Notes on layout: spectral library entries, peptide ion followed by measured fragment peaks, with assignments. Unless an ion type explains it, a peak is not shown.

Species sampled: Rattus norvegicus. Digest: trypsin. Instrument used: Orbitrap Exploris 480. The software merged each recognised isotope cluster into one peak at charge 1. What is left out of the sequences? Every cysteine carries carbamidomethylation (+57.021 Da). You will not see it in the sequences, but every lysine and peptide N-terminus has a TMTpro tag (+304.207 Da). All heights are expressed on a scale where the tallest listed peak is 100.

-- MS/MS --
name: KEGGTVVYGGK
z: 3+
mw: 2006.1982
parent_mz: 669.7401
  136.075[8%] [imm(Y)]
  305.214[18%] [cleaved tag]
  369.261[3%] [b1++]
  433.782[7%] [b2++]
  451.318[18%] [y1+]
  490.802[4%] [b4++]
  508.340[10%] [y2+]
  565.360[48%] [y3+]
  581.854[4%] [b6-H2O++]
  721.926[7%] [b8++]
  728.423[54%] [y4+]
  827.492[32%] [y5+]
  1027.606[5%] [y7+]
  1081.646[55%] [b5+]
  1141.647[8%] [y9+]
  1152.720[45%] [a6+]
  1180.713[52%] [b6+]
  1279.782[52%] [b7+]
  2007.203[100%] [precursor+]
Probability correct: 0.99